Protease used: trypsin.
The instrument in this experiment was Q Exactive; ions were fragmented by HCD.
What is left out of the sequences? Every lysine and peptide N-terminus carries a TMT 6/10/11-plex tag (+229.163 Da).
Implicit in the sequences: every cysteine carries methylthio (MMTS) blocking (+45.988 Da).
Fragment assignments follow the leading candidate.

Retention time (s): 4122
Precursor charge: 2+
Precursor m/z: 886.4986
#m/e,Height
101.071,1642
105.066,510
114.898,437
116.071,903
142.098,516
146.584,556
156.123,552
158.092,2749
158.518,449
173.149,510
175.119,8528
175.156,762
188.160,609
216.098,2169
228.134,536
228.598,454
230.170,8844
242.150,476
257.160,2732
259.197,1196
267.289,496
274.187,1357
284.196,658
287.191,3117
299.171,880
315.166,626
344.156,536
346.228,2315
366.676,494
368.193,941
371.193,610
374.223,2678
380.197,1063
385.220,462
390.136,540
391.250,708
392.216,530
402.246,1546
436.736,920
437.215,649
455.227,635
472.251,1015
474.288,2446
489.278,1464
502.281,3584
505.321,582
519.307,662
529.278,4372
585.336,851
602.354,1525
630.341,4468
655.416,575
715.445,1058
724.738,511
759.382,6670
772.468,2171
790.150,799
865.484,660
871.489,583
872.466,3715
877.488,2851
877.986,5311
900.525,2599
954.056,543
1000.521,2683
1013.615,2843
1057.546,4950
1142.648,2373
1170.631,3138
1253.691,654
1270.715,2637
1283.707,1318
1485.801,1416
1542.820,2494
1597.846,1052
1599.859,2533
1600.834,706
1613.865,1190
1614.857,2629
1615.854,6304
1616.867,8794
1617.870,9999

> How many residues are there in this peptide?
It contains 14 residues.

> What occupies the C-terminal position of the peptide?
The residue is arginine (R).

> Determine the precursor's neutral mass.
The calculation (m/z − 1.00728) × 2 returns 1770.983 Da.

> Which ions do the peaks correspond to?
175.119 y1 +R, 274.187 y2 +V, 402.246 y3 +Q, 489.278 y4 +S, 715.445 y6 +LL, 772.468 y7 +G, 900.525 y8 +Q, 1013.615 y9 +L, 1142.648 y10 +E, 1270.715 y11 +Q, 1485.801 y13 +SQ, 287.191 b1 +G, 374.223 b2 +S, 502.281 b3 +Q, 630.341 b4 +Q, 759.382 b5 +E, 872.466 b6 +L, 1000.521 b7 +Q, 1057.546 b8 +G, 1170.631 b9 +L, 1283.707 b10 +L, 158.092 y1-NH3, 257.160 y2-NH3, 385.220 y3-NH3, 472.251 y4-NH3, 585.336 y5-NH3, 1253.691 y11-NH3, 259.197 a1, 346.228 a2, 474.288 a3, 877.488 prec-H2O^2, 877.986 prec-NH3^2, 216.098 internal-SQ, 228.134 internal-QV, 242.150 internal-LQ, 284.196 internal-GLL, 299.171 internal-LQG, 315.166 internal-SQV, 344.156 internal-SQQ, 371.193 internal-QEL, 101.071 Q immonium, 230.170 tag ion

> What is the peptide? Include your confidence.
GSQQELQGLLSQVR
Posterior probability: 0.99

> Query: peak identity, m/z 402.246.
The peak at m/z 402.246 belongs to y3, i.e. the last 3 residues (QVR), charge 1+.